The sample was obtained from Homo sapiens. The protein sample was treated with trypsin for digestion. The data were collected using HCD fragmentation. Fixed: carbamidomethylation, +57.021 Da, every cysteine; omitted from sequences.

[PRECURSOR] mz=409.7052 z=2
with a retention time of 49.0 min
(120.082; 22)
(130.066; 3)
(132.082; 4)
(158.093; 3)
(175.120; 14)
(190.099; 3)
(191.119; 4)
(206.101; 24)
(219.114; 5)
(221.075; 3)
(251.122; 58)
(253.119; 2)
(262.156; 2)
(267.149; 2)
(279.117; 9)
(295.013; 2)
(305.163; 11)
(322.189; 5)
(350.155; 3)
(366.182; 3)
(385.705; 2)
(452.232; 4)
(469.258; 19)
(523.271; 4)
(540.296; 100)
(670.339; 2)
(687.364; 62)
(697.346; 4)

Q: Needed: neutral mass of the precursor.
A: Mass (neutral) 817.396 Da, computed as (m/z − 1.00728) × 2.

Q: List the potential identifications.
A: MFAFFR (99%)

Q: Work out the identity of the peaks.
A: 120.082 immonium F; 158.093 y1-NH3; 175.120 y1; 191.119 int FA-CO; 219.114 int FA; 251.122 a2; 279.117 b2; 305.163 y2-NH3; 322.189 y2; 350.155 b3; 366.182 int FAF; 452.232 y3-NH3; 469.258 y3; 523.271 y4-NH3; 540.296 y4; 670.339 y5-NH3; 687.364 y5

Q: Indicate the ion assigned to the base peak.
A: m/z 540.296, ion y4, the last 4 residues (AFFR), charge 1+.

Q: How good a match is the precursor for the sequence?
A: Against the calculated m/z of 409.7045, the error is +1.6 ppm.

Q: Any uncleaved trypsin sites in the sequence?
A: The peptide contains none.

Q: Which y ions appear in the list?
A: y1, y2, y3, y4 and y5.